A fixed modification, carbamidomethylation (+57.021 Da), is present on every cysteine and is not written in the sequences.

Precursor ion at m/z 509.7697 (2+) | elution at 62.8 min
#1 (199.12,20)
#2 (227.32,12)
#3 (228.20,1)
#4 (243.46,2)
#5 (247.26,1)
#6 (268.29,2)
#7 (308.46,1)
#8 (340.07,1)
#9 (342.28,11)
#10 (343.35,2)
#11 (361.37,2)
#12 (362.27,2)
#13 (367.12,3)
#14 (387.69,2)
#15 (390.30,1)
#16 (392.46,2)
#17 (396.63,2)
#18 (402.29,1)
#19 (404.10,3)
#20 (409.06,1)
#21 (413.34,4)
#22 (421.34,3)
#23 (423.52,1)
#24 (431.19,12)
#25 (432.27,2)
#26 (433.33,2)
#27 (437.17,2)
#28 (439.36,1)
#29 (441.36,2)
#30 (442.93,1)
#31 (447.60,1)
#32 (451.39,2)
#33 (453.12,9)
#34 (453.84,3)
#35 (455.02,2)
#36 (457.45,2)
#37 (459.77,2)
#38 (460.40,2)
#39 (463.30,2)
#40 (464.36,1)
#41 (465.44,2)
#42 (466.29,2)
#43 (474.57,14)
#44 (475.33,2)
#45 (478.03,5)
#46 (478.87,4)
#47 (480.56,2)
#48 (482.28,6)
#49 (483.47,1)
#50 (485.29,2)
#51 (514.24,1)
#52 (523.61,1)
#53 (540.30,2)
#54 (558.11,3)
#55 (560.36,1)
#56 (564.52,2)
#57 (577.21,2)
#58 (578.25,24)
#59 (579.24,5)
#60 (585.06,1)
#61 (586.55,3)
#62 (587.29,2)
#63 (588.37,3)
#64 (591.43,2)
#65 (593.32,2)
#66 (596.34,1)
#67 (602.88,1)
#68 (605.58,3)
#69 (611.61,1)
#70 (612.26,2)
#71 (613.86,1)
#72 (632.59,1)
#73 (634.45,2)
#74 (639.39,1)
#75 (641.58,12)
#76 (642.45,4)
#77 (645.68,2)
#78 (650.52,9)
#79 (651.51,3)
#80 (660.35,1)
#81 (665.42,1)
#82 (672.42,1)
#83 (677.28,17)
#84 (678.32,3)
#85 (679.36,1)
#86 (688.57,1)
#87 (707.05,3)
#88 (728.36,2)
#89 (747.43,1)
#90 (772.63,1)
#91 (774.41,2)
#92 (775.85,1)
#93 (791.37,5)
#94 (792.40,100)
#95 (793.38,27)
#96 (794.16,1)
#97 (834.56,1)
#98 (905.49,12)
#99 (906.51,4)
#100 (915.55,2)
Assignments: y(6) at 792.40 | y(6)+i at 793.38 | y(4) at 578.25 | a(2) at 199.12 | y(5) at 677.28 | y(3) at 431.19 | y(7) at 905.49 | b(2) at 227.32 | b(3) at 342.28 | y(7)^2 at 453.12 | y(4)+i at 579.24 | y(7)+i at 906.51 | y(5)+i at 678.32 | b(5) at 588.37 | y(3)+i at 432.27 | y(2) at 268.29 | b(4) at 441.36
Best match: ILDVM[Oxidation]YSR[Label:13C(6)]
Confidence: very strong, 99%
Calculated monoisotopic mass: 1017.5260 Da | Share of listed intensity explained: 58% | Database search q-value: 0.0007 | From protein: DNA-dependent protein kinase catalytic subunit (PRKDC, P78527) | Organism: Homo sapiens | Residues whose order the peaks leave open: S7-R8

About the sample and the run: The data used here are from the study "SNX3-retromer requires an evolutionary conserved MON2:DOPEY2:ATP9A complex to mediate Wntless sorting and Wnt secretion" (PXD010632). The sample comes from Homo sapiens. The study identifies interaction partners of the retromer-associated sorting nexin SNX3 in human cells to understand how SNX3-retromer sorts the Wnt chaperone Wntless. GFP, GFP-SNX3 and GFP-SNX12 expressing RPE-1 cells were SILAC-labelled, immunoisolated with GFP traps, pooled and analysed together in one multiplexed LC-MS/MS dataset. Experimental condition: strain: RPE-1; material: cell lysate; extract: GFP nanotrap immunoprecipitation; silac channels: GFP (light), GFP-SNX3 (medium), GFP-SNX12 (heavy). Protease for the digest: trypsin. Setup: LTQ Orbitrap Velos, CID. Fragments were measured at unit resolution, so match them within 0.5 m/z.